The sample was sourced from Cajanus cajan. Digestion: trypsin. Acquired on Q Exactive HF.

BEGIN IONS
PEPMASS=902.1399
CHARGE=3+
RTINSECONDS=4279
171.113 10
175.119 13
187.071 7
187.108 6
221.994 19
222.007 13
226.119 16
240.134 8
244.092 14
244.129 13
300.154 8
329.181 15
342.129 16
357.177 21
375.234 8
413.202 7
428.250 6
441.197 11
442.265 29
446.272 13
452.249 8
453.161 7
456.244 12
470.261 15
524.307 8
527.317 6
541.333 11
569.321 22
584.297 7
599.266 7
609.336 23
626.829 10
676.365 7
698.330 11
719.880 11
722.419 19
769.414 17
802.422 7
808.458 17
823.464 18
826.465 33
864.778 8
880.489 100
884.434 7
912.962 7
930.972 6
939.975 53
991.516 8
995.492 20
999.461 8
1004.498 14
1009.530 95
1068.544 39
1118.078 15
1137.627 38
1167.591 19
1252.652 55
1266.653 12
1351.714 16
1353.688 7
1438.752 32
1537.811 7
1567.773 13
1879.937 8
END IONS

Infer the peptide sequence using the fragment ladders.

Neutral precursor mass: 2703.398 Da, from m/z 902.1399 at charge 3+.

The y series is read from the C-terminus and starts from water plus a proton (19.018):
y1 175.119: +156.101 = R
y3 375.234: +200.115 = a gap, perhaps L/I + S, or T + V
y4 446.272: +71.038 = A
y5 609.336: +163.064 = Y
y6 722.419: +113.083 = L/I
y7 823.464: +101.045 = T
y8 880.489: +57.025 = G
y9 1009.530: +129.041 = E
y10 1137.627: +128.097 = K
y11 1252.652: +115.025 = D
y12 1351.714: +99.062 = V
y13 1438.752: +87.038 = S
y14 1537.811: +99.059 = V
Last y -> MH+ (whole peptide): 1166.59 = a gap of unknown composition

b ions, from the N-terminus, starting at a proton (1.007):
b2 171.113: +170.106 = a gap, perhaps A + V, or G + L/I
b3 300.154: +129.041 = E
b4 357.177: +57.023 = G
b5 470.261: +113.084 = L/I
b ion 826.465: +356.204 = a gap of unknown composition
b ion 1167.591: +341.126 = a gap of unknown composition
b ion 1266.653: +99.062 = V
b ion 1353.688: +87.035 = S
b ion 1567.773: +214.085 = a gap, perhaps D + V

Sequence with mass gaps: [170.106]EGL[356.204][341.126]VSVDKEGTLYA[200.115]R. Any L could be I.

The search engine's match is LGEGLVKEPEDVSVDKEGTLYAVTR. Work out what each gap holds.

170.106: LG, 170.106 by calculation
356.204: VKE, 356.206 by calculation
341.126: PED, 341.122 by calculation
200.115: VT, 200.116 by calculation
Calculated mass 2703.397 Da; observed 2703.398 Da.

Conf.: 99%
Annotation:
- 171.113: b2
- 175.119: y1
- 187.071: int(GE)
- 187.108: int(VS)
- 244.092: int(GEG)
- 244.129: int(DK)
- 300.154: b3
- 329.181: a4
- 342.129: int(PED)
- 357.177: b4
- 375.234: y3
- 441.197: int(PEDV)
- 442.265: a5
- 446.272: y4
- 452.249: b5-H2O
- 470.261: b5
- 584.297: b11^2+
- 609.336: y5
- 626.829: y11^2+
- 676.365: y12^2+
- 719.880: y13^2+
- 722.419: y6
- 769.414: y14^2+
- 802.422: y22^3+
- 808.458: b8-H2O
- 823.464: y7
- 826.465: b8
- 880.489: y8
- 912.962: b17^2+
- 930.972: y17-H2O^2+
- 939.975: y17^2+
- 991.516: y9-H2O
- 995.492: y18-H2O^2+
- 1004.498: y18^2+
- 1009.530: y9
- 1068.544: y19^2+
- 1118.078: y20^2+
- 1137.627: y10
- 1167.591: b11
- 1252.652: y11
- 1266.653: b12
- 1351.714: y12
- 1353.688: b13
- 1438.752: y13
- 1537.811: y14
- 1567.773: b15